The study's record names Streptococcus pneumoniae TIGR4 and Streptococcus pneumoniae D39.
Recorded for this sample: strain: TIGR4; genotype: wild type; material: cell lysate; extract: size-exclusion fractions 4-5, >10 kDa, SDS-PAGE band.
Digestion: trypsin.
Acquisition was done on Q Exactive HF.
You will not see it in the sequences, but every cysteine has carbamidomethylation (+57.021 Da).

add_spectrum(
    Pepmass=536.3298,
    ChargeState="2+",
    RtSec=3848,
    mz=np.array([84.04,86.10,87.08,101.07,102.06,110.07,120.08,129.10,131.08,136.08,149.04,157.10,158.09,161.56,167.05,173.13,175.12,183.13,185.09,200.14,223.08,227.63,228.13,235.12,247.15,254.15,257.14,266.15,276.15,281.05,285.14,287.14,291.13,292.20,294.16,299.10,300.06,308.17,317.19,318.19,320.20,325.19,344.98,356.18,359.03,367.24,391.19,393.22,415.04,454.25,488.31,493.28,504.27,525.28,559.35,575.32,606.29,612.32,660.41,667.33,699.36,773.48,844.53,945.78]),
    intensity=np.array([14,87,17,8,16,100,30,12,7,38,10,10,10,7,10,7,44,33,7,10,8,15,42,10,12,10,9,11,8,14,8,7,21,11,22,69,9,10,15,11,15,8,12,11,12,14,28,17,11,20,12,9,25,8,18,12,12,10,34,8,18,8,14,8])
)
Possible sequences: {"LNALTATVLR": "99%"}
Modified residues: none
Calculated mass: 1070.6448 Da
Precursor mass error: +0.2 ppm
Measured neutral mass: 1070.645 Da
Residues the ladder does not order: L1-N2, T7-L9
Fragment annotation: imm(L/I) (86.10), y1-17 (158.09), y1 (175.12), a2 (200.14), b2 (228.13), y4 (488.31), y5 (559.35), y6 (660.41), y7 (773.48), y8 (844.53)
Likely also present: NPIVFAFHPSAQESSAHAAR, 4+, precursor 535.02. Ions: y3 (317.19), b3 (325.19), y4 (454.25), y5 (525.28)